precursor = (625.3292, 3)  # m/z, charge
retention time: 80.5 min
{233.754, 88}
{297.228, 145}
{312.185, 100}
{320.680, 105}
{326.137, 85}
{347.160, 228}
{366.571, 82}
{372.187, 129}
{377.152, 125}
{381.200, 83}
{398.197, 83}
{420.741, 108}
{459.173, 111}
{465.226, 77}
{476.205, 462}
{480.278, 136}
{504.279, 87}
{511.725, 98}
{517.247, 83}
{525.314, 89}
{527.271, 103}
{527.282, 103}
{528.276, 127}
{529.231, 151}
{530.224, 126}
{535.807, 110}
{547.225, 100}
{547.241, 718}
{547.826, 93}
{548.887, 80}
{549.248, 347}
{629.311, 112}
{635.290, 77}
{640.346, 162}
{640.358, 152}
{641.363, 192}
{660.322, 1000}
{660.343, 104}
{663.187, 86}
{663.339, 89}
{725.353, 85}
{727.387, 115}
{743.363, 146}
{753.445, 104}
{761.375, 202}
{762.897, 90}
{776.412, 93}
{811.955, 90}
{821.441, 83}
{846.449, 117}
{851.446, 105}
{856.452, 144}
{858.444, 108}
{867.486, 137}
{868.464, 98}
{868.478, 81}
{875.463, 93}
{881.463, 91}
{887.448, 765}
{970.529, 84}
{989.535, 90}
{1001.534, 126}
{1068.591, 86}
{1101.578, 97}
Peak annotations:
mz,ion
347.160,y3
476.205,y4
547.241,y5
660.322,y6
887.448,y8
761.375,b7
1101.578,b10
529.231,y5-18
528.276,b5-18
743.363,b7-18
856.452,b8-18
640.358,PLTTNL internal
Match: FSPLTTNLINLLAEN[Deamidated]GR, probability 40%; or something unlisted, probability 60%
Neutral mass: 1872.966 Da

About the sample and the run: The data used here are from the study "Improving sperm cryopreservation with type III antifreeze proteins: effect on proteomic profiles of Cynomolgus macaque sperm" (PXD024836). The sample: organism: Macaca fascicularis; material: sperm. The proteins underwent trypsin digestion. Measured on timsTOF Pro.